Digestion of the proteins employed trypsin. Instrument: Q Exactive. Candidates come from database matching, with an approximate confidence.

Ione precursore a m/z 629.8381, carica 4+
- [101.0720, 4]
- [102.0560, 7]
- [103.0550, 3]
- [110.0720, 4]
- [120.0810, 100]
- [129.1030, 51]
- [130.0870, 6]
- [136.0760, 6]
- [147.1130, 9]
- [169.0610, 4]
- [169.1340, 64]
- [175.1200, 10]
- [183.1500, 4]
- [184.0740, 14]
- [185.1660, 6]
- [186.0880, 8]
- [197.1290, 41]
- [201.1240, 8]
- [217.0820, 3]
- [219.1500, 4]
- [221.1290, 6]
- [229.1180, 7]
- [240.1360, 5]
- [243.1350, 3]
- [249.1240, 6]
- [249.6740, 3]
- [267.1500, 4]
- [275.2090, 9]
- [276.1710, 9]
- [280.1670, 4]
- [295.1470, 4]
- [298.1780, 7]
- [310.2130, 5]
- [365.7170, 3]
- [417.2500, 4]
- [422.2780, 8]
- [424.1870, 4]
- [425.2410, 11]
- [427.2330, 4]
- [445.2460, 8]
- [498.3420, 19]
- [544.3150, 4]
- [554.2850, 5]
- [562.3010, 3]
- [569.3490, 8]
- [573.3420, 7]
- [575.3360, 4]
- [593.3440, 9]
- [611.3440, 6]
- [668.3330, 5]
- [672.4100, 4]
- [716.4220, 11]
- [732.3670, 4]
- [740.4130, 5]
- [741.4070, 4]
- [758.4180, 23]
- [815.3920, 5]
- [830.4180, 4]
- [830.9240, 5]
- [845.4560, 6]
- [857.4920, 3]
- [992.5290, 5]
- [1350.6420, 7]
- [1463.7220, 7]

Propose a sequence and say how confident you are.
GQKPVTFVPVLDENFEFFFKK
Match probability: 99%
Runners-up: none

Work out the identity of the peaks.
* 147.11 = y1
* 275.21 = y2
* 422.28 = y3
* 569.35 = y4
* 716.42 = y5
* 845.46 = y6
* 992.53 = y7
* 1350.64 = y10
* 1463.72 = y11
* 732.37 = y11^2+
* 830.42 = y13^2+
* 186.09 = b2
* 611.34 = b6
* 758.42 = b7
* 857.49 = b8
* 129.10 = y1-H2O
* 130.09 = y1-NH3
* 169.06 = b2-NH3
* 593.34 = b6-H2O
* 740.41 = b7-H2O
* 741.41 = b7-NH3
* 575.34 = b11-NH3^2+
* 280.17 = internal PVT-H2O
* 298.18 = internal PVT
* 310.21 = internal PVL
* 424.19 = internal FEF
* 425.24 = internal PVLD
* 445.25 = internal PVTF
* 544.32 = internal PVTFV
* 554.29 = internal PVLDE
* 101.07 = imm(Q)
* 102.06 = imm(E)
* 120.08 = imm(F)
* 830.92 = y13^2+ iso1

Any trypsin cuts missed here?
Yes, 1: after K20.